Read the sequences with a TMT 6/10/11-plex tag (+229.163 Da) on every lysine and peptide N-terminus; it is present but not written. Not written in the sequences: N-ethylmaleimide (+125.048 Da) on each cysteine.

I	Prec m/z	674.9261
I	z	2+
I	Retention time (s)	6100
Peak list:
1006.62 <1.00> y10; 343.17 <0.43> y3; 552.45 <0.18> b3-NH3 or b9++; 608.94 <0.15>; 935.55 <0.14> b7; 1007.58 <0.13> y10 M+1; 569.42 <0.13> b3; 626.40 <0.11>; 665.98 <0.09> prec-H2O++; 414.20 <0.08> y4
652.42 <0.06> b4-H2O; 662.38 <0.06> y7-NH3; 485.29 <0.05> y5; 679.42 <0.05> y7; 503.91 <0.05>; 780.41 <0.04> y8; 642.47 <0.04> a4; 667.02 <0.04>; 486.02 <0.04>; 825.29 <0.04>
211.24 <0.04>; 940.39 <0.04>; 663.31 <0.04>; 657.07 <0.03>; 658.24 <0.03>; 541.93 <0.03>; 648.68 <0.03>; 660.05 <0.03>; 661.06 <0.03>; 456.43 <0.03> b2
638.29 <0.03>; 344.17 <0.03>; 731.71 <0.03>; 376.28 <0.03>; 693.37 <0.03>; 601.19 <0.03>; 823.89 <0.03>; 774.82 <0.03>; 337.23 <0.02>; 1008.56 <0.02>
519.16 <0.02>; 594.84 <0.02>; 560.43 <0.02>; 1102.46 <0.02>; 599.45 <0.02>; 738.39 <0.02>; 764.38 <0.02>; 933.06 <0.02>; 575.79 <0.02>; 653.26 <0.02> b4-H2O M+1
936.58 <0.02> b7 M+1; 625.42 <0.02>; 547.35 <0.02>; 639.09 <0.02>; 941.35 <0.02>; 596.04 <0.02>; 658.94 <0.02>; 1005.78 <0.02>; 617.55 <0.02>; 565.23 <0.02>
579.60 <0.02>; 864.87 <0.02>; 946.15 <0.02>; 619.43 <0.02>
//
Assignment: LILTPPAAPLN
Posterior probability: 99%
Monoisotopic mass: 1347.8329 Da | Cleavages seen: 7 of 10 | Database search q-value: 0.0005 | Protein: Hormone-sensitive lipase (Lipe, P54310) | Residues: 749-759 | Taxon: Mus musculus | Residues whose order the peaks leave open: P9-N11

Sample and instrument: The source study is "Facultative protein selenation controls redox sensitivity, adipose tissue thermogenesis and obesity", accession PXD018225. In terms of species, the sample is from Mus musculus. Protease used: trypsin. MS instrument: LTQ Orbitrap Velos | fragmentation: CID. MS2 resolution: low (0.5 m/z tolerance).